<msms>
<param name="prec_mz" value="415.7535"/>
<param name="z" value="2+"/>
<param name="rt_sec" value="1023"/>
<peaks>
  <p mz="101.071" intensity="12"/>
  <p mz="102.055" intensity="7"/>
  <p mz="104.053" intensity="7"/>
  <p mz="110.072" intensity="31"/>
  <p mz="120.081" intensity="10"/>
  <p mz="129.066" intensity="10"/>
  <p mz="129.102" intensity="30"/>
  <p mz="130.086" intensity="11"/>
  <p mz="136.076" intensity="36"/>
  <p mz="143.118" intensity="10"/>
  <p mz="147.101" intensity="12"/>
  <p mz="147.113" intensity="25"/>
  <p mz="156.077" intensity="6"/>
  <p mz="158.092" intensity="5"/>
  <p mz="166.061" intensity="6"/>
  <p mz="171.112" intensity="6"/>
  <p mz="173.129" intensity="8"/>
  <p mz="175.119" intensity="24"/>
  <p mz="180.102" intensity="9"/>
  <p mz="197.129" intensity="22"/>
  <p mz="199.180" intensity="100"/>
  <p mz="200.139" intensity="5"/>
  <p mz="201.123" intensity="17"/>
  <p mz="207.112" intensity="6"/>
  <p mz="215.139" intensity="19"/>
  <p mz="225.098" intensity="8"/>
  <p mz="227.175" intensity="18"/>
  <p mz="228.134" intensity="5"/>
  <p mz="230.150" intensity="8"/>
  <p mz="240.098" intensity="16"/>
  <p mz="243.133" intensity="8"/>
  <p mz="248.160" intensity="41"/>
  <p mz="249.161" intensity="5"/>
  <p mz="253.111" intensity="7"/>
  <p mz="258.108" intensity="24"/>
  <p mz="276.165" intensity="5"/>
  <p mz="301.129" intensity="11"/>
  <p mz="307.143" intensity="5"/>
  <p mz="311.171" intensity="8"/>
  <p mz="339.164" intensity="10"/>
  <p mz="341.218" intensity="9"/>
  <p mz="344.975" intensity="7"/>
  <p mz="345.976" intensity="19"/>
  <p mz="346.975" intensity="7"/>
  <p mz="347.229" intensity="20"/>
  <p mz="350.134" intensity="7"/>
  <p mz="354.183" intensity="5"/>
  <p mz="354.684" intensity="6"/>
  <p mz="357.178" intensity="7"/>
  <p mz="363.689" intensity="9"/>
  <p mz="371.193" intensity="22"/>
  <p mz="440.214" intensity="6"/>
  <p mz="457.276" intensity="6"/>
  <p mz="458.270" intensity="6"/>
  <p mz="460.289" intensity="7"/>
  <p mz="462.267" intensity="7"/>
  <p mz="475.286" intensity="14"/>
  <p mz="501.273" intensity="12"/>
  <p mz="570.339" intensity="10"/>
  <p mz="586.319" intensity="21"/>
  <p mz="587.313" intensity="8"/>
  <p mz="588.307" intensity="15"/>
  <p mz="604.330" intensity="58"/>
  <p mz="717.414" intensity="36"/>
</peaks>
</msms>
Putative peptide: LLEQVTK - 0.99
Calculated mass: 829.4909 Da | Error: +1.8 ppm | Explained intensity: 48% | Protein match: Dynein axonemal heavy chain 7 (CHLRE_05g244250v5, A0A2K3DSC5) | Position in protein: 1331-1337 | Neutral mass: 829.492 Da
Annotated peaks:
ion	m/z
imm. Q	101.071
imm. E	102.055
y1-H2O	129.102
y1-NH3	130.086
y1	147.113
a2	199.180
b2	227.175
y2-H2O	230.150
y2	248.160
EQV-H2O internal	339.164
y3	347.229
EQV internal	357.178
LEQ internal	371.193
y4-H2O	457.276
y4	475.286
y5-H2O	586.319
y5	604.330
y6	717.414

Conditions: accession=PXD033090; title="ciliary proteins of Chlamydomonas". The biological source of the sample is Chlamydomonas reinhardtii. The sample: strain: 21gr (CC-1690, mt+); genotype: wild type; material: cilia. Proteins were subjected to digestion with trypsin. Run on Q Exactive HF, fragmented with HCD.